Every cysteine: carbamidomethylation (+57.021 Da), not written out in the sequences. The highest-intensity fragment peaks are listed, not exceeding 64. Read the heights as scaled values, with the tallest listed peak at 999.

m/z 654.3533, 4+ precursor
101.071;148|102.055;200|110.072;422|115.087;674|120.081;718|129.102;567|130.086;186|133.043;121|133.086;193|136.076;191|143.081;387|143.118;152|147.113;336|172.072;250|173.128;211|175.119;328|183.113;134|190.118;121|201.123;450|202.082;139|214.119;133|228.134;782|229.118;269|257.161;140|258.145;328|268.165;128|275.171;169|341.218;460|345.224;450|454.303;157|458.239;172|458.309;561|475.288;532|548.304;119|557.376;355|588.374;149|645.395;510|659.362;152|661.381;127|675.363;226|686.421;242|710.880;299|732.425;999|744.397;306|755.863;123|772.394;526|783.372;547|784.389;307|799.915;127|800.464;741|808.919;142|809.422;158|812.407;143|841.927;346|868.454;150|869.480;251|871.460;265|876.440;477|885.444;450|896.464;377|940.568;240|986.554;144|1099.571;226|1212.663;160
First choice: SRVDLSNVLDLHAFDSLSGISLQK (0.99)
Mods: none | Formula: C114H188N32O38 | Mass error: +3.0 ppm | Bond coverage: 15 of 23 | Order not shown by the fragments: S1-D4, L5-N7, L9-D10, F14-D15, S21-L22
Peaks accounted for:
y1 147.113
y2 275.171
y4 475.288
y5 588.374
y6 645.395
y7 732.425
b4 458.239
b7 772.394
b8 871.460
b10 1099.571
b11 1212.663
b12++ 675.363
b13++ 710.880
b15++ 841.927
b16++ 885.444
y1-H2O 129.102
y1-NH3 130.086
y2-H2O 257.161
y2-NH3 258.145
b16-H2O++ 876.440
a7 744.397
imm. Q 101.071
imm. H 110.072
imm. F 120.081

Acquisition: The sample originates from Homo sapiens. Proteolysis was carried out with trypsin. Fragmentation was carried out by HCD.